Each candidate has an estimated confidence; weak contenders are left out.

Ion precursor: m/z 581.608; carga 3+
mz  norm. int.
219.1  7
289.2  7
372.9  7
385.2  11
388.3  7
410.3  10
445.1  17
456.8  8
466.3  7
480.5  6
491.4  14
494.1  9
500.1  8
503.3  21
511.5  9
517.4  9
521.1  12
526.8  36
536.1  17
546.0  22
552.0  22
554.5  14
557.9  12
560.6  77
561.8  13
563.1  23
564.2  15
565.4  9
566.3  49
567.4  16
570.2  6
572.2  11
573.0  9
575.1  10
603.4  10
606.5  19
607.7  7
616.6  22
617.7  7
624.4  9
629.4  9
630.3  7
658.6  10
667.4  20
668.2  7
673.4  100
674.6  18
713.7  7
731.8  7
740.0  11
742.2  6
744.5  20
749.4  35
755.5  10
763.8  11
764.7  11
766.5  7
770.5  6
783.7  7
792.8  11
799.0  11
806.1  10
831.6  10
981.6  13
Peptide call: DMYTIC(+57.02)QSAGLDGLAK, near certain, 99%
Modified residues: carbamidomethylation on C6 | Chemical formula: C73H119N19O26S2 | Calculated monoisotopic mass: 1741.8015 Da | Matched intensity: 45% | Bond coverage: 10 of 15 | Organism: Homo sapiens | Stretches of unproven order: D1-M2, T4-I5, G10-L11, G13-A15
Identified fragments: a2 (219.1), y8^2 (372.9), y4 (388.3), b3 (410.3), y10^2 (480.5), b8-H2O^2 (491.4), y5 (503.3), b9-H2O^2 (526.8), b9^2 (536.1), y11^2 (560.6), b5 (624.4), y13^2 (667.4), y7 (673.4), y7 isotope (674.6), y8 (744.5), y14^2 (749.4), b6-H2O (766.5), b15^2 (799.0), y9 (831.6)

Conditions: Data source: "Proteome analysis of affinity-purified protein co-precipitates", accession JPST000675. Sample: Homo sapiens. The sample: strain: HEK293T; material: nucleosome/chromatin fraction; extract: affinity purification. The digesting enzyme was trypsin. MS2 resolution: low (0.5 m/z tolerance).